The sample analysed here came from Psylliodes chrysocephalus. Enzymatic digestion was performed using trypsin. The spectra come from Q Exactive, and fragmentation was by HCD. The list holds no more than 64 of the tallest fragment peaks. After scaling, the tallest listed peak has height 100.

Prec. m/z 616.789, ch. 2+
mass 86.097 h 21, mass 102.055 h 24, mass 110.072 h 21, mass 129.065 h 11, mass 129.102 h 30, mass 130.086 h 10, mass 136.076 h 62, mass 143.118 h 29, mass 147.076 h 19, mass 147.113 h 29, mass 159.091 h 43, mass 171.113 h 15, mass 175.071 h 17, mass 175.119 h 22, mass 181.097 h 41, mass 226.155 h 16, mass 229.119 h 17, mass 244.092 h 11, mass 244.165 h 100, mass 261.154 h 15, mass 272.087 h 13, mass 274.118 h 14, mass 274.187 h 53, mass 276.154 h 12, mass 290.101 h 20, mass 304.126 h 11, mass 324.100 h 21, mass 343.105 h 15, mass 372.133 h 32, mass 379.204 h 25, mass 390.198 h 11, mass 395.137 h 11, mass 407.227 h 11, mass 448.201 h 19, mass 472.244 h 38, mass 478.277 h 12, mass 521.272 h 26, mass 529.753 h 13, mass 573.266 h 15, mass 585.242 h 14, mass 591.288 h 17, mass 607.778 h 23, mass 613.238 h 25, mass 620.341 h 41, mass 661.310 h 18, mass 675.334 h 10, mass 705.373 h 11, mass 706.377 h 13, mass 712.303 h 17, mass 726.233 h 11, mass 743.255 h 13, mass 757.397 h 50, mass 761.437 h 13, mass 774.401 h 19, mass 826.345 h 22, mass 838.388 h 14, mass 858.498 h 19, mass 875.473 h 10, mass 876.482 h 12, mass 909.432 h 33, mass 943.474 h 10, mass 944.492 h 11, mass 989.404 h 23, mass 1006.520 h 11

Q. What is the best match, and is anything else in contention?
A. {"SSDWHVNYPK": 0.99}

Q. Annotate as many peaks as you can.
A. {"110.072": "imm(H)", "129.102": "y1-H2O", "130.086": "y1-NH3", "136.076": "imm(Y)", "147.076": "a2", "147.113": "y1", "159.091": "imm(W)", "175.071": "b2", "226.155": "y2-H2O", "244.165": "y2", "272.087": "b3-H2O", "290.101": "b3", "379.204": "y6 2+", "390.198": "y3-NH3", "407.227": "y3", "472.244": "y7 2+", "521.272": "y4", "529.753": "y8 2+", "573.266": "y9 2+", "585.242": "a5", "607.778": "prec-H2O 2+", "613.238": "b5", "620.341": "y5", "712.303": "b6", "757.397": "y6", "826.345": "b7", "943.474": "y7", "989.404": "b8"}

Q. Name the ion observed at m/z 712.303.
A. The peak at m/z 712.303 comes from b6, that is, the first 6 residues (SSDWHV), charge 1+.